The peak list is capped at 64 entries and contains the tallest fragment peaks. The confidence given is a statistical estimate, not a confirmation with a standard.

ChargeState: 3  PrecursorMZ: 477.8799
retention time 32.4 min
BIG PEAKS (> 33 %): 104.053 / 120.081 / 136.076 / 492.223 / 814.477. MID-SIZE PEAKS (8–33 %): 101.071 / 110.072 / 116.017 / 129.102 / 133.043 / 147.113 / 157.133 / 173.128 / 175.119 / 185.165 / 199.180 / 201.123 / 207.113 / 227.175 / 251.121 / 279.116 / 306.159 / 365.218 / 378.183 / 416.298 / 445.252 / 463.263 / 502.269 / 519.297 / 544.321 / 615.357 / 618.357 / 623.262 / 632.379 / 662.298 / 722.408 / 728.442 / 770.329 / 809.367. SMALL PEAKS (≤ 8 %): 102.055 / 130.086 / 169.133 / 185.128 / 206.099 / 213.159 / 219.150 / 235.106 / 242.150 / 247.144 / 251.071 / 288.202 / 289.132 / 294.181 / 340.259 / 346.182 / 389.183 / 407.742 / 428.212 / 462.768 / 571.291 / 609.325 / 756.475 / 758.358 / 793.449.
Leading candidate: KMELC(cam)FMGEMR (99%)
Modified residues: carbamidomethylation on C5 | Molecular formula: C59H98N16O17S4 | Precursor error: +0.0 ppm | Observed mass: 1430.618 Da | Stretches of unproven order: K1-E3, G8-E9
Fragment ions:
102.055  imm(E)
104.053  imm(M)
120.081  imm(F)
133.043  imm(C(cam))
175.119  y1
289.132  y2-NH3
306.159  y2
389.183  b3
492.223  y4
502.269  b4
623.262  y5
662.298  b5
770.329  y6
809.367  b6
Probably mixed in: MFVLQPVSDIRK (3+), giving y1 147.113, b2 279.116, b3 378.183, y3 416.298, y5 618.357, y7 814.477

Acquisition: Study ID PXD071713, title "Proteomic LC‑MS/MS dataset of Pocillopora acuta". Source species: Pocillopora acuta. Pools of 10 larvae extracted with TFA and neutralised with Tris, reduced (TCEP), alkylated (chloroacetamide), trypsin-digested and C18-desalted. NanoLC on CSH C18 with a 45 min gradient, Q Exactive HF, positive ESI, Top20 DDA. Digestion of the proteins employed trypsin. Spectra were recorded on Q Exactive HF using HCD fragmentation.